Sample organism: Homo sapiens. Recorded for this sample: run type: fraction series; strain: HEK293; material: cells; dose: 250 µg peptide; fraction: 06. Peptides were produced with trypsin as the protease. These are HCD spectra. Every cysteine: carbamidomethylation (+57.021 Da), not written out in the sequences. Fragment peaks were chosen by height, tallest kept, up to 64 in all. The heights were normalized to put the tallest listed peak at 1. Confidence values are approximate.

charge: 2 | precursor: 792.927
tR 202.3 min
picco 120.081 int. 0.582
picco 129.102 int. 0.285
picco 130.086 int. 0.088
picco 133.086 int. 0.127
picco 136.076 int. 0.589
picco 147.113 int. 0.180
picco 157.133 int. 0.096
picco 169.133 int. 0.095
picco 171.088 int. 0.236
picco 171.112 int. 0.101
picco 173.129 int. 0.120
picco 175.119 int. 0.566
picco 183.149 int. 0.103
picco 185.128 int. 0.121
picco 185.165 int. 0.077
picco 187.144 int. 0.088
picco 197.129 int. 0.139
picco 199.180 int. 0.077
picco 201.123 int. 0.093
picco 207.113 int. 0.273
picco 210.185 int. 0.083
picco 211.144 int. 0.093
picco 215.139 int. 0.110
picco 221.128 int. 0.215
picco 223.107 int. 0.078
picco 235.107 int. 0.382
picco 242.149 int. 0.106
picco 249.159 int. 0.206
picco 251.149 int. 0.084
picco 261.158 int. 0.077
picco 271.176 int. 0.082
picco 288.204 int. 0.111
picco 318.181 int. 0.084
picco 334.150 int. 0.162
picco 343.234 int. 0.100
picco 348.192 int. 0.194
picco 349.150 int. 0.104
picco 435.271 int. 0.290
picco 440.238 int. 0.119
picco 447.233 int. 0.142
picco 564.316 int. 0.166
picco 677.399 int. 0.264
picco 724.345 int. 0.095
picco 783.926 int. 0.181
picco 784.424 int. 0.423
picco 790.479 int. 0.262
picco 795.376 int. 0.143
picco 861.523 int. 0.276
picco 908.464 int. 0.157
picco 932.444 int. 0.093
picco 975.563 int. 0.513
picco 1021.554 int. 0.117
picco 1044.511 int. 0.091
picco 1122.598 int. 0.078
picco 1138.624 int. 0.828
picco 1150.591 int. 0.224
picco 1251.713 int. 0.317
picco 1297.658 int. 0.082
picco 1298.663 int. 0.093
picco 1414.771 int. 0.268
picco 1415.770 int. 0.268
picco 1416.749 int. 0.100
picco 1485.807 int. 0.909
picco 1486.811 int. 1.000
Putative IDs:
- (ac)-GAYIYNALIEFIR (0.90)
PTMs: acetylation on the N-terminus; Chemical formula: C76H113N17O20; Calculated mass: 1583.8348 Da; Intensity explained: 73%; Protein match: Threonine--tRNA ligase 1, cytoplasmic (TARS1, P26639); Protein's organism: Homo sapiens; Order not shown by the fragments: none
Peak identities: y12 isotope (1486.811) | y12 (1485.807) | y9 (1138.624) | imm. Y (136.076) | imm. F (120.081) | y1 (175.119) | y8 (975.563) | parent-NH3++ (784.424) | int(AY) (235.107) | y10 (1251.713) | y3 (435.271) | y7 (861.523) | int(AY-CO) (207.113) | y11 (1414.771) | y11 isotope (1415.770) | y5 (677.399) | y6 (790.479) | b10 (1150.591) | int(AYI) (348.192) | parent-H2O++ (783.926) | y4 (564.316) | b8 (908.464) | b7 (795.376) | b4 (447.233) | int(AL) (185.128) | b9 (1021.554) | y2 (288.204) | int(YNA) (349.150) | int(AL-CO) (157.133) | b11 isotope (1298.663) | b11 (1297.658) | y2-NH3 (271.176) | int(FI) (261.158)